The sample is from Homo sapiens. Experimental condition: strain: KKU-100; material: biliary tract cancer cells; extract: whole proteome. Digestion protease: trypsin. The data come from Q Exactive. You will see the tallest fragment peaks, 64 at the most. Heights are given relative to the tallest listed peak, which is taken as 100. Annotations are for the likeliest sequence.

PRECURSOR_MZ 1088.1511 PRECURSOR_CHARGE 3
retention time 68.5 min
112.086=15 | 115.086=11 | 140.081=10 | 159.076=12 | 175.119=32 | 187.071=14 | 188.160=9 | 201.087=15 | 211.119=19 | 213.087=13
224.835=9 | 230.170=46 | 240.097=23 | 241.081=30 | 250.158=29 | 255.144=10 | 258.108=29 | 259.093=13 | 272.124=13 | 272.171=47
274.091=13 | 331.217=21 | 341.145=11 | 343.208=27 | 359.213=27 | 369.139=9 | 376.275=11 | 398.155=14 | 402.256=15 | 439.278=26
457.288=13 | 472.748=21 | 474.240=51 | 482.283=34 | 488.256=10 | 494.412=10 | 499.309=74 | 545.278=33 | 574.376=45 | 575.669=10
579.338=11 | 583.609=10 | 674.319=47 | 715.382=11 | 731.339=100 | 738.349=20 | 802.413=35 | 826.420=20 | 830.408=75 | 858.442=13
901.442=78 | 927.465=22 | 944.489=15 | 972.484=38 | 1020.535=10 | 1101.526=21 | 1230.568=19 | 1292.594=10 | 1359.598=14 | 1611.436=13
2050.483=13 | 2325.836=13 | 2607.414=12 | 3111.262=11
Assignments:
| m/z | ion |
|---|---|
| 175.119 | y(1) +R |
| 272.171 | y(2) +P |
| 499.309 | y(4) +AR |
| 250.158 | y(4)^2 |
| 715.382 | y(6) +TD |
| 944.489 | y(9) +TGA |
| 472.748 | y(9)^2 |
| 359.213 | b(1) +[TMT6plex]-E |
| 474.240 | b(2) +D |
| 545.278 | b(3) +A |
| 674.319 | b(4) +E |
| 731.339 | b(5) +G |
| 830.408 | b(6) +V |
| 901.442 | b(7) +A |
| 972.484 | b(8) +A |
| 1101.526 | b(9) +E |
| 1230.568 | b(10) +E |
| 1359.598 | b(11) +E |
| 255.144 | y(2)-NH3 |
| 482.283 | y(4)-NH3 |
| 826.420 | y(8)-NH3 |
| 927.465 | y(9)-NH3 |
| 331.217 | a(1) |
| 802.413 | a(6) |
| 159.076 | int. TG |
| 187.071 | int. DA |
| 201.087 | int. AE |
| 240.097 | int. EQ-H2O |
| 241.081 | int. EE-H2O |
| 258.108 | int. EQ |
| 259.093 | int. EE |
| 272.124 | int. AAE |
| 112.086 | immonium R-NH3 |
| 230.170 | whole tag |
First choice: [TMT6plex]-EDAEGVAAEEEQEGDSGEQETGATDARPR, near certain
Modified residues: a TMT 6/10/11-plex tag on the N-terminus; Elemental formula: C126[13C]4H205N38[15N]O59; Monoisotopic mass: 3261.4344 Da; Explained intensity: 72%; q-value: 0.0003; Organism: Homo sapiens; Neutral mass: 3261.431 Da; Order not shown by the fragments: Q12-E20, T21-A23, T24-D25, A26-R27